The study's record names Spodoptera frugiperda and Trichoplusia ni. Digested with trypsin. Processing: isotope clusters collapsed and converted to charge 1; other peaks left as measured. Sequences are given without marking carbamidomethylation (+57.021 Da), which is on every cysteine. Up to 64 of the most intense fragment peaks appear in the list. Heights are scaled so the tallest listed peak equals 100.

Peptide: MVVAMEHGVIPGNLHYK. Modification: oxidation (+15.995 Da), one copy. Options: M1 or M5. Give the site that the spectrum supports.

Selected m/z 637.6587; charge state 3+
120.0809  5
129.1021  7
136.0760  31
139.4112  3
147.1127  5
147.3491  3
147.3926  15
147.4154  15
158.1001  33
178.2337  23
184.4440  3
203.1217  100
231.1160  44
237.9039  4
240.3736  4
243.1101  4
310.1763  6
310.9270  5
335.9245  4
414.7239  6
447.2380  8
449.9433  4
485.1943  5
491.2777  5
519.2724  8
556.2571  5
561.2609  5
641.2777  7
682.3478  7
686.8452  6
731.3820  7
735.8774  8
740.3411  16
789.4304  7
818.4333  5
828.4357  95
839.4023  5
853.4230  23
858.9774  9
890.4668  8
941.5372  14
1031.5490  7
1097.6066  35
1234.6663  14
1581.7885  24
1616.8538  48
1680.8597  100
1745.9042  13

It is on M5, making the peptide MVVAM[+15.9949]EHGVIPGNLHYK. The ions b2 at 231.1160, y14 at 1581.7885 and y15 at 1680.8597 fit M5 and not M1.

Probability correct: 0.99
Peak identities: 203.1217 [a2], 1680.8597 [y15], 828.4357 [y7], 1616.8538 [y15-CH4SO], 231.1160 [b2], 1097.6066 [y10], 136.0760 [imm Y], 1581.7885 [y14], 1234.6663 [y11], 941.5372 [y8], 890.4668 [y16²⁺], 447.2380 [y3], 731.3820 [y6], 682.3478 [y12²⁺], 129.1021 [y1-H2O], 414.7239 [y7²⁺], 310.1763 [y2], 147.1127 [y1]